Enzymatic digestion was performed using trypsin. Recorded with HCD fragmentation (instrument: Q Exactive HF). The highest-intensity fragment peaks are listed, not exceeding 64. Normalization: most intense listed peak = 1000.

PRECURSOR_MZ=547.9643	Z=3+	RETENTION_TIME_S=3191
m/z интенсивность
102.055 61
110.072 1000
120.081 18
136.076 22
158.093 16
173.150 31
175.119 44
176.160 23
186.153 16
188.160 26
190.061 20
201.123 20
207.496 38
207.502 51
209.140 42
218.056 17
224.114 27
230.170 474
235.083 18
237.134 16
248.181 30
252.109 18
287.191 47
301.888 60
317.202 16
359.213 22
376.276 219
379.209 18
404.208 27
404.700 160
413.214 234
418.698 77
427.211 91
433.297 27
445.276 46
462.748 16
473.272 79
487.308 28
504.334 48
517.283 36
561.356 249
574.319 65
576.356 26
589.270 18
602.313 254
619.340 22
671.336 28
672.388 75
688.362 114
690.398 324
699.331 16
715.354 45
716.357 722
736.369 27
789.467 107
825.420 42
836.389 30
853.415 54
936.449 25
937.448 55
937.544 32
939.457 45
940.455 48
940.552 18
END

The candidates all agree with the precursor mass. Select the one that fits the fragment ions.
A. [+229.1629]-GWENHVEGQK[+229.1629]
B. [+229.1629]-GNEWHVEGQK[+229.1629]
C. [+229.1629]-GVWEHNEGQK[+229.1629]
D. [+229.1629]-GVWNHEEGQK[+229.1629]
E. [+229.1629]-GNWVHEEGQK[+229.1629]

A - [+229.1629]-GWENHVEGQK[+229.1629]. b and y ions matched: 11 for A, 9 for B, 5 for C, 5 for D and 5 for E.

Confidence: 0.99
Assigned peaks: {"y_1": 376.276, "y_2": 504.334, "y_3": 561.356, "y_4": 690.398, "y_5": 789.467, "b_1": 287.191, "b_2": 473.272, "b_3": 602.313, "b_4": 716.357, "b_5": 853.415, "b_5++": 427.211, "y_2-NH3": 487.308, "y_4-H2O": 672.388, "b_4-NH3": 699.331, "b_5-NH3": 836.389, "b_5-NH3++": 418.698, "a_2": 445.276, "a_3": 574.319, "a_4": 688.362, "a_5": 825.420, "internal-HV-CO": 209.140, "internal-NH-CO": 224.114, "internal-HV": 237.134, "internal-NH": 252.109, "imm(E)": 102.055, "imm(H)": 110.072, "whole tag": 230.170}